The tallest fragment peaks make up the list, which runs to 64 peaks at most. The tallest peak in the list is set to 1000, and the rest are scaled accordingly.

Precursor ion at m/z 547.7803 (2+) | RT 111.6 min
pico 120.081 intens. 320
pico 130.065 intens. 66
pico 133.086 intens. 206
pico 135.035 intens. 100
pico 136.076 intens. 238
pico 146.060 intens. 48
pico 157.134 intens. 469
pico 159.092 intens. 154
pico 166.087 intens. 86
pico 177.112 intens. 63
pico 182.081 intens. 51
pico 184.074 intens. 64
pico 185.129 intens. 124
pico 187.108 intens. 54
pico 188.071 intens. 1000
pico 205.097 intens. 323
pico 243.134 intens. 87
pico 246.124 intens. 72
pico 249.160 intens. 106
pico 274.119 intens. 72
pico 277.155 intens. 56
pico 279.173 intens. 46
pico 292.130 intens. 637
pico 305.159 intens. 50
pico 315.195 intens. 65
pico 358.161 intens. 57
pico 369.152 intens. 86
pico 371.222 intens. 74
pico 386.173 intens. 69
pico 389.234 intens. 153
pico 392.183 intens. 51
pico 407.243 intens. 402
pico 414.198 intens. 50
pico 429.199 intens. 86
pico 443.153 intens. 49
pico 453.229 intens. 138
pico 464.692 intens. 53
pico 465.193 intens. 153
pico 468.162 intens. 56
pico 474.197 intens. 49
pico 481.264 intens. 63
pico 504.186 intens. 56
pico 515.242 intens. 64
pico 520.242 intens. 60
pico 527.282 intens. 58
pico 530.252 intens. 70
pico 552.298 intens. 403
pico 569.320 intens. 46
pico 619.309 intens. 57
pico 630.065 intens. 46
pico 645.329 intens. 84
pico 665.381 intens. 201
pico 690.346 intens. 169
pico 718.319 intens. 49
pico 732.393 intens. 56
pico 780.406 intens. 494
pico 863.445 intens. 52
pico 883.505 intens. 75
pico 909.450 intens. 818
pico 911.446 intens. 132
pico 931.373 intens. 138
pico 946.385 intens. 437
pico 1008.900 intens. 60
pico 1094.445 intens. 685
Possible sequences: {"YLDQVALSW": "very strong, 99%"}
Mods: none | Matched intensity: 18% | Bonds covered: 7 of 8 | Protein match: Collagen alpha-2(VI) chain (COL6A2, P12110) | Residues: 86-94 | Species: Homo sapiens | Measured neutral mass: 1093.546 Da
Fragment matches:
292.130 y2
205.097 y1
136.076 Y immonium
690.346 b6
159.092 W immonium
249.160 a2
274.119 y2-H2O
520.242 b4
619.309 b5
277.155 b2
392.183 b3

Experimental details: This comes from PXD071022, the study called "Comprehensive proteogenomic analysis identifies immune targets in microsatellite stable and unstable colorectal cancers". The sample was sourced from Homo sapiens. Conditions of this sample: material: primary tumor tissue (colon); clinical group: gastrointestinal stromal tumor; extract: HLA class I peptides (W6/32 immunoprecipitation). No protease was used to prepare these peptides. The experiment used Orbitrap Ascend as its mass spectrometer.